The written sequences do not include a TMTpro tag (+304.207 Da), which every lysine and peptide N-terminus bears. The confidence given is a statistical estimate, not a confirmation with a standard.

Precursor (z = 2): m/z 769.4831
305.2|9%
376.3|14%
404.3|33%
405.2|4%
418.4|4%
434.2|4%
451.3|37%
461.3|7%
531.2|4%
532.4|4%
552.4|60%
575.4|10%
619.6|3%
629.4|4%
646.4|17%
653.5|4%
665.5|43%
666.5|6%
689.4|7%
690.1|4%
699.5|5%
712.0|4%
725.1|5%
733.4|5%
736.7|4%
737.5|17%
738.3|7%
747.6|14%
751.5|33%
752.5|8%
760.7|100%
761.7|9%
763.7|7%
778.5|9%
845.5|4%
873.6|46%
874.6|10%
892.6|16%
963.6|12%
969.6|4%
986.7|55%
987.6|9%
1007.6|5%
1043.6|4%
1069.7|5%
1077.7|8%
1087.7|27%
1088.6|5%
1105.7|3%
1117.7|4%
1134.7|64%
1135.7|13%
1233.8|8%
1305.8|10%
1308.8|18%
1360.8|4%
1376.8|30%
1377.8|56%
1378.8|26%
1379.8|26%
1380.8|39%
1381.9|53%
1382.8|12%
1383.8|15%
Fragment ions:
ion	m/z
a_1	376.3
b_1	404.3
b_1 M+1	405.2
y_1	451.3
b_2	461.3
y_2	552.4
b_3	575.4
b_4-NH3	629.4
b_4	646.4
y_3	665.5
y_3 M+1	666.5
precursor-H2O²⁺	760.7
y_4	778.5
a_6	845.5
b_6	873.6
y_5	892.6
y_6	963.6
b_7-NH3	969.6
b_7	986.7
b_7 M+1	987.6
b_8-H2O	1069.7
y_7	1077.7
b_8	1087.7
b_8 M+1	1088.6
y_8-NH3	1117.7
y_8	1134.7
y_8 M+1	1135.7
Best hit: VGNANIITK 0.99
PTMs: only the fixed ones | Molecular formula: C56[13C]14H122N14[15N]4O19 | Calculated mass: 1536.9485 Da | Matched intensity: 56% | Cleavages seen: 8 of 8 | Observed mass: 1536.952 Da | Order taken from the database: none

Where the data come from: Organism of origin: Drosophila melanogaster. Conditions of this sample: material: larval brain; extract: streptavidin pull-down of biotinylated proteins. Protease for the digest: trypsin. Data were collected with CID fragmentation on Orbitrap Fusion Lumos. MS2 resolution: low (0.5 m/z tolerance).